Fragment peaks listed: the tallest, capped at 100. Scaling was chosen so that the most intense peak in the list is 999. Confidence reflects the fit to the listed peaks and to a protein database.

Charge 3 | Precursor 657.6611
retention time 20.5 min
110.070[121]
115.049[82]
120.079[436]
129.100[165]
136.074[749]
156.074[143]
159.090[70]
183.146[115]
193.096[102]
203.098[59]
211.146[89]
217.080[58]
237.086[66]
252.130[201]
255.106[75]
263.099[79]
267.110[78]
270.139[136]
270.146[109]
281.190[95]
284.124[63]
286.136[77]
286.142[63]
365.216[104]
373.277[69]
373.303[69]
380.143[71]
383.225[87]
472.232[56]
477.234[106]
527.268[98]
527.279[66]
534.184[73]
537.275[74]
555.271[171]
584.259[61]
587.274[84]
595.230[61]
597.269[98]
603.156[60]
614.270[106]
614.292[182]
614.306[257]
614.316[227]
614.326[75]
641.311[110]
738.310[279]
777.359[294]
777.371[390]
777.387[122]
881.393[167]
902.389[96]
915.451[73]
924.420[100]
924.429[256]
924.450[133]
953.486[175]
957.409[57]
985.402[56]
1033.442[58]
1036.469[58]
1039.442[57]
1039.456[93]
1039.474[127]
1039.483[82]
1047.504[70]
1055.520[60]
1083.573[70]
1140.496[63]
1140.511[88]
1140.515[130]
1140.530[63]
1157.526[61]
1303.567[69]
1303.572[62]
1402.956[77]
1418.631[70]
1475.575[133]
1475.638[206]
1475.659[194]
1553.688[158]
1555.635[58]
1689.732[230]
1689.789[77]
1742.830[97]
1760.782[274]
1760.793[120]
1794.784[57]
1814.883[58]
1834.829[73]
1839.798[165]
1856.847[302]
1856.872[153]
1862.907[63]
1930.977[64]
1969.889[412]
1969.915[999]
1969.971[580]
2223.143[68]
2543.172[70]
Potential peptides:
- LPATIGDYTDFYSSRQH, 90%
Mods: none
Chemical formula: C88H127N23O29
Error: +22.5 ppm
Intensity explained: 38%
Organism: Homo sapiens
Observed mass: 1969.961 Da
Stretches of unproven order: L1-P2, S14-R15
Peak annotations:
136.074,immonium Y
120.079,immonium F
777.359,y6
738.310,y12++
1760.782,y15
614.306,y5
924.429,y7
1689.732,y14
1475.638,y12
252.130,internal PAT-H2O
555.271,internal PATIGD
1839.798,y16-H2O
156.074,y1
110.070,immonium H
183.146,a2
270.146,internal PAT
365.216,b4-H2O
527.268,y4
597.269,y5-NH3
1742.830,y15-H2O
1039.456,y8
211.146,b2
1140.511,y9
383.225,b4
267.110,y2-NH3
286.136,internal IGD
380.143,internal DYT
1418.631,y11
1047.504,b10
284.124,y2
1303.572,y10

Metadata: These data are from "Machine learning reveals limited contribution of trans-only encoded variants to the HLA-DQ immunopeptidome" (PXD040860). The sample material stems from Homo sapiens. Sample details: run type: fraction series; strain: IHW09061; material: HLA-homozygous B lymphoblastoid cells; medium: RPMI with 15% fetal bovine serum and sodium pyruvate; extract: HLA-DQ-bound peptides (SPVL3 antibody affinity eluate); fraction: RP-HPLC fraction 22. Keep in mind that nobody digested this sample with a protease before measuring it. For these measurements the instrument was TripleTOF 5600.